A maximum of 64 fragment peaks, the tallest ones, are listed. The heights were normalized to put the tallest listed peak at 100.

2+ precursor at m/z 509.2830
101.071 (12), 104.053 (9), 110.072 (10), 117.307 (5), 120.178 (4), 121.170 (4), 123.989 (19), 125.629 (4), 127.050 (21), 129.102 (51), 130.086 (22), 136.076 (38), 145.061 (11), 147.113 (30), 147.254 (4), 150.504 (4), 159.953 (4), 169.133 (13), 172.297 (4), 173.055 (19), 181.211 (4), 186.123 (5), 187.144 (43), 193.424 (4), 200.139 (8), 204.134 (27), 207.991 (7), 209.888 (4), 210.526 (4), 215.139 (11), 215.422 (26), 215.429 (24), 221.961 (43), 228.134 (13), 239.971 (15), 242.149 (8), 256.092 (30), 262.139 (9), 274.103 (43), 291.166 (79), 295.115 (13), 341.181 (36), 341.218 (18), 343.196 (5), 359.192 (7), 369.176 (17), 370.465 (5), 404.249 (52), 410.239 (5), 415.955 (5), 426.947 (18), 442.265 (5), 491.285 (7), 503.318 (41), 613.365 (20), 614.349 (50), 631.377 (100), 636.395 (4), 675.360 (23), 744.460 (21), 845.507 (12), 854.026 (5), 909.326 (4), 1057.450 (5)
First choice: GDTIQVISGK (confident, 99%)
Modifications: none; Chemical formula: C43H76N12O16; Calculated monoisotopic mass: 1016.5502 Da; Share of listed intensity explained: 64%; Bonds covered: 8 of 9; Protein: Large ribosomal subunit protein uL24 (rplX, P73309)
Assignments:
y1 147.11
y2 204.13
y3 291.17
y4 404.25
y5 503.32
y6 631.38
y7 744.46
y8 845.51
b2 173.06
b3 274.10
y1-H2O 129.10
y1-NH3 130.09
y2-H2O 186.12
y6-H2O 613.37
y6-NH3 614.35
b3-H2O 256.09
b4-H2O 369.18
a2 145.06
int TI-CO 187.14
int QV-CO 200.14
int TI 215.14
int QV 228.13
int IQ 242.15
int IQV 341.22
int TIQ 343.20
int TIQV 442.27
Imm-Q 101.07

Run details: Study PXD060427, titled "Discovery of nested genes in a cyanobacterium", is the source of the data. Species: Synechocystis sp. PCC 6803. Recorded for this sample: strain: PCC 6803 wild type; material: cells; genotype: wild type carrying rhamnose-inducible FLAG-tagged protein plasmid; medium: CD medium, high-density cultivation; time: 24 h after rhamnose induction; extract: anti-FLAG co-immunoprecipitation eluate. Protein digestion was performed with trypsin. The instrument used was Q Exactive HF. The software merged each recognised isotope cluster into one peak at charge 1.